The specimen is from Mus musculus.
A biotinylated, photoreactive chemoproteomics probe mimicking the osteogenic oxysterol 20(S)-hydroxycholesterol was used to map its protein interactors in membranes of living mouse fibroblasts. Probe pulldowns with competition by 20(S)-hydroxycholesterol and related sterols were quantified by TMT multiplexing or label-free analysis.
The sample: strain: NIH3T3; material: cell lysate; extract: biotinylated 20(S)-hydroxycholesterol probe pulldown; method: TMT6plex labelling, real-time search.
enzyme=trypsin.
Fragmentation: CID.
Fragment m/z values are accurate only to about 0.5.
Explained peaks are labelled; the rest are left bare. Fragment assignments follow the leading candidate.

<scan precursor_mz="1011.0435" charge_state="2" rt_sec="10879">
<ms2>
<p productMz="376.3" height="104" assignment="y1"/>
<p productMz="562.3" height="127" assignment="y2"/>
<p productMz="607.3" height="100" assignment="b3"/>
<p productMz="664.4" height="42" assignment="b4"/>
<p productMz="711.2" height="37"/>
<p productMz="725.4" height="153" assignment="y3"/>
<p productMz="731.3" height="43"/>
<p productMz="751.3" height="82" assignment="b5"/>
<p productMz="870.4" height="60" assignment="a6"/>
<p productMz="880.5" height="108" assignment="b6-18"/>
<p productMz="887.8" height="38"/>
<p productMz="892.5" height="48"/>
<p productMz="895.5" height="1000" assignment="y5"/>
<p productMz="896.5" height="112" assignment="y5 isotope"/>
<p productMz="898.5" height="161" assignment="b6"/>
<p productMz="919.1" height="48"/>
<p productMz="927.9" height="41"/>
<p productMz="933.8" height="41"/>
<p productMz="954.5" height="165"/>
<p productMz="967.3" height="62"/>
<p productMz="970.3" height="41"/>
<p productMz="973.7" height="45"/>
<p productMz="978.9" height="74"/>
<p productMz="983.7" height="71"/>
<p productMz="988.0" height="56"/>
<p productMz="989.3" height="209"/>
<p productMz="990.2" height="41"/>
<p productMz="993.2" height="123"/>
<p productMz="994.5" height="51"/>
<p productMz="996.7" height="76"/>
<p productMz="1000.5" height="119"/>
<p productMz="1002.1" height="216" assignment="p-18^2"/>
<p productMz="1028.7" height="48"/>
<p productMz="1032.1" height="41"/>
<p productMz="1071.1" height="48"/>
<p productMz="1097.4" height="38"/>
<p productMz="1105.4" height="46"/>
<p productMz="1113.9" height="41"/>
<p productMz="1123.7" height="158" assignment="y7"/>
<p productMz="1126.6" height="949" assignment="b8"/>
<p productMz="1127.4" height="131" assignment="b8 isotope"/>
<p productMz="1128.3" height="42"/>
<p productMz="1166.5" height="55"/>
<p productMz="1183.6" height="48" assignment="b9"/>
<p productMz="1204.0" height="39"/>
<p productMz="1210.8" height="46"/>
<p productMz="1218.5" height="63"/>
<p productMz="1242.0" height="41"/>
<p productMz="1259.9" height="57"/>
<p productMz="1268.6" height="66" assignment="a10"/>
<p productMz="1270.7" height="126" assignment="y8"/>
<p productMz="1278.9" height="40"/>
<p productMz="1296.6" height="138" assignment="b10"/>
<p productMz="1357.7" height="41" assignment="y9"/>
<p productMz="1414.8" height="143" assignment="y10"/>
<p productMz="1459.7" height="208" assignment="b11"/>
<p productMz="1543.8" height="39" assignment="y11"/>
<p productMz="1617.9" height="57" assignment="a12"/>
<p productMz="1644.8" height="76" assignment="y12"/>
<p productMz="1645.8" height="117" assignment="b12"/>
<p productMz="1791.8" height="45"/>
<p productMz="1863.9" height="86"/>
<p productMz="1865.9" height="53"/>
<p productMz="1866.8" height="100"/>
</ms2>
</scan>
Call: [TMT6plex]-FTEGSFLDGLYWK[TMT6plex] (0.99)
PTMs: a TMT 6/10/11-plex tag on the N-terminus and a TMT 6/10/11-plex tag on K13 | Formula: C92[13C]8H143N17[15N]2O25 | Share of listed intensity explained: 66% | Cleavages seen: 11 of 12 | Observed mass: 2020.072 Da